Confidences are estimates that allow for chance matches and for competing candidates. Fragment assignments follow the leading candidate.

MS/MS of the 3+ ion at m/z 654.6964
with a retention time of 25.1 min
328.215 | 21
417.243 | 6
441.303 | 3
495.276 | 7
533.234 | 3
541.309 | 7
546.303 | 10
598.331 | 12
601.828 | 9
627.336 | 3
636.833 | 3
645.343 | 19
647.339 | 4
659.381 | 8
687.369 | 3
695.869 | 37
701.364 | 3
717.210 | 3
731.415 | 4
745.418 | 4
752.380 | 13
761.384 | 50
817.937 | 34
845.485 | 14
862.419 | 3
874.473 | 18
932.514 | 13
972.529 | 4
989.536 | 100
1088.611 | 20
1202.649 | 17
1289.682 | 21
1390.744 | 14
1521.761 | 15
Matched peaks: [(546.303, "y5"), (659.381, "y6 +I"), (845.485, "y8 +SV"), (932.514, "y9 +S"), (989.536, "y10 +G"), (495.276, "y10^2"), (1088.611, "y11 +V"), (1202.649, "y12 +N"), (601.828, "y12^2"), (1289.682, "y13 +S"), (645.343, "y13^2"), (1390.744, "y14 +T"), (695.869, "y14^2"), (1521.761, "y15 +M"), (761.384, "y15^2"), (817.937, "y16^2 +I"), (441.303, "b4"), (874.473, "b8"), (972.529, "y10-17"), (636.833, "y13-17^2"), (752.380, "y15-18^2")]
Ranking:
1) TLLIMTSNVGSSVIEKGGR	0.99
Modified residues: none
Formula: C83H148N24O28S
Monoisotopic mass: 1961.0616 Da
Precursor error: +3.0 ppm
Share of listed intensity explained: 85%
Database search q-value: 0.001

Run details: The sample analysed here came from Arabidopsis thaliana. Enzyme: trypsin. The instrument in this experiment was Q Exactive.